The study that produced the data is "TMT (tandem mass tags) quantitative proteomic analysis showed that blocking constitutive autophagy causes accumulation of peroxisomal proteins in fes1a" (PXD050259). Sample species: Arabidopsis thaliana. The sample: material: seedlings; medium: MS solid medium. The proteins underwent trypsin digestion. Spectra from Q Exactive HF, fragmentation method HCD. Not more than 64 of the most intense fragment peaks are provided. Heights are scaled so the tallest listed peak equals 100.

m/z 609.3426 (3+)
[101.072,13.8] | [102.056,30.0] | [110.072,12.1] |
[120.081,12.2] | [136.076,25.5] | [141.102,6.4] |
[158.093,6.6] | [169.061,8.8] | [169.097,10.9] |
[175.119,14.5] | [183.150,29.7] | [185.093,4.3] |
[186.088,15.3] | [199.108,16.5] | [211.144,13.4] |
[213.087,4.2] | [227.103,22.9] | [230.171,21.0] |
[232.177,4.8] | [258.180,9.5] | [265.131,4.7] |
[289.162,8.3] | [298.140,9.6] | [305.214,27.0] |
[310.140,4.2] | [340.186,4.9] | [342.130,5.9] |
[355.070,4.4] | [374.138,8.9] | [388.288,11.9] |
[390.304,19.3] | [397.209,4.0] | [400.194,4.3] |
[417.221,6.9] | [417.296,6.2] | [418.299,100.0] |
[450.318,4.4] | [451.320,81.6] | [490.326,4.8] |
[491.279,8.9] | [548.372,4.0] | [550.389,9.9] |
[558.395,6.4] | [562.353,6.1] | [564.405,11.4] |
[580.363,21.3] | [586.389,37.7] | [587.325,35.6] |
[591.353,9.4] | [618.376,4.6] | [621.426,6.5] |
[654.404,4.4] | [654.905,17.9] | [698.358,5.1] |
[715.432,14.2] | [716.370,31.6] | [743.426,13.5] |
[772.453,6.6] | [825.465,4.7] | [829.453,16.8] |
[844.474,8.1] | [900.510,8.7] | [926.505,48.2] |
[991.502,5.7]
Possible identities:
1. (+304.21)-LPAEGQPLEGLQGGR (confident)
Chemical formula: C73[13C]7H133N21[15N]2O25
Intensity explained: 48%
Observed mass: 1825.006 Da
Identified fragments:
[101.072,13.8] imm(Q) | [102.056,30.0] imm(E) | [110.072,12.1] ? |
[120.081,12.2] ? | [136.076,25.5] ? | [141.102,6.4] ? |
[158.093,6.6] y1-NH3 | [169.061,8.8] ? | [169.097,10.9] ? |
[175.119,14.5] y1 | [183.150,29.7] ? | [185.093,4.3] ? |
[186.088,15.3] ? | [199.108,16.5] ? | [211.144,13.4] ? |
[213.087,4.2] ? | [227.103,22.9] ? | [230.171,21.0] ? |
[232.177,4.8] ? | [258.180,9.5] ? | [265.131,4.7] ? |
[289.162,8.3] y3 | [298.140,9.6] internal PAE | [305.214,27.0] whole tag |
[310.140,4.2] ? | [340.186,4.9] internal PLE | [342.130,5.9] ? |
[355.070,4.4] ? | [374.138,8.9] ? | [388.288,11.9] ? |
[390.304,19.3] a1 | [397.209,4.0] internal PLEG | [400.194,4.3] y4-NH3 |
[417.221,6.9] y4 | [417.296,6.2] ? | [418.299,100.0] b1 |
[450.318,4.4] ? | [451.320,81.6] ? | [490.326,4.8] ? |
[491.279,8.9] ? | [548.372,4.0] ? | [550.389,9.9] ? |
[558.395,6.4] a3 | [562.353,6.1] ? | [564.405,11.4] ? |
[580.363,21.3] ? | [586.389,37.7] b3 | [587.325,35.6] y6 |
[591.353,9.4] ? | [618.376,4.6] ? | [621.426,6.5] ? |
[654.404,4.4] ? | [654.905,17.9] ? | [698.358,5.1] y7-H2O |
[715.432,14.2] b4 | [716.370,31.6] y7 | [743.426,13.5] ? |
[772.453,6.6] b5 | [825.465,4.7] ? | [829.453,16.8] y8 |
[844.474,8.1] ? | [900.510,8.7] b6 | [926.505,48.2] y9 |
[991.502,5.7] ?